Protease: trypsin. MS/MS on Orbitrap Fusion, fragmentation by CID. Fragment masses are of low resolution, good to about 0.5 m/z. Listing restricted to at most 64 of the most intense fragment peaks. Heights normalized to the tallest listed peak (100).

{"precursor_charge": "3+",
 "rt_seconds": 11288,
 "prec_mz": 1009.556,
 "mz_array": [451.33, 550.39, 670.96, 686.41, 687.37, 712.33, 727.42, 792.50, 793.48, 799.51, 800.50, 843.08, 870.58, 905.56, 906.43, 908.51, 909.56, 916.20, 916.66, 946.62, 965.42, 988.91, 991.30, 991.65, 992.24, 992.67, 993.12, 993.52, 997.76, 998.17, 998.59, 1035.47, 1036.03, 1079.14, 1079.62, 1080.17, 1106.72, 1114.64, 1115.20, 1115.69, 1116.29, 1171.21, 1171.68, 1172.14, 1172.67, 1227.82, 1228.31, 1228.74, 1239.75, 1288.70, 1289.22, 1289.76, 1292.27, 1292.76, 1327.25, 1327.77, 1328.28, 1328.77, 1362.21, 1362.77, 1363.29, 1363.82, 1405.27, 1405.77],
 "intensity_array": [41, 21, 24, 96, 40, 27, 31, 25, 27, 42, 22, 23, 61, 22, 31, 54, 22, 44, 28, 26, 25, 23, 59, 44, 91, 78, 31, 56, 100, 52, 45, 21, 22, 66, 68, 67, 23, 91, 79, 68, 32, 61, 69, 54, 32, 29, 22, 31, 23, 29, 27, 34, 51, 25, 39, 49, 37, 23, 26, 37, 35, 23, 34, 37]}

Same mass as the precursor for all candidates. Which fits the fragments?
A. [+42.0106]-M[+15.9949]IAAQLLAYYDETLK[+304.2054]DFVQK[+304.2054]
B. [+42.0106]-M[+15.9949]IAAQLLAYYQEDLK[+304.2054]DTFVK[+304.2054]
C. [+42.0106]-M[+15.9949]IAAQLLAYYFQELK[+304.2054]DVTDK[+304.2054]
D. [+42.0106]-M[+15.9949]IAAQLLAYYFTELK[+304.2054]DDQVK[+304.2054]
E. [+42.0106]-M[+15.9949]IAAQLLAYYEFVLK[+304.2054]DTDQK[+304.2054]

[+42.0106]-M[+15.9949]IAAQLLAYYFTELK[+304.2054]DDQVK[+304.2054], candidate D. In terms of matched b and y ions, the counts are 14 for A, 15 for B, 13 for C, 18 for D and 14 for E.

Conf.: 0.99
Peaks accounted for: 451.33 y1, 550.39 y2, 793.48 y4, 908.51 y5, 670.96 y6++, 916.20 y10++, 997.76 y11++, 1079.14 y12++, 1114.64 y13++, 1171.21 y14++, 1227.82 y15++, 1327.25 y17++, 1362.77 y18++, 946.62 y19+++, 686.41 b6, 799.51 b7, 870.58 b8, 1288.70 b19++, 687.37 b6 M+1, 800.50 b7 M+1, 909.56 y5 M+1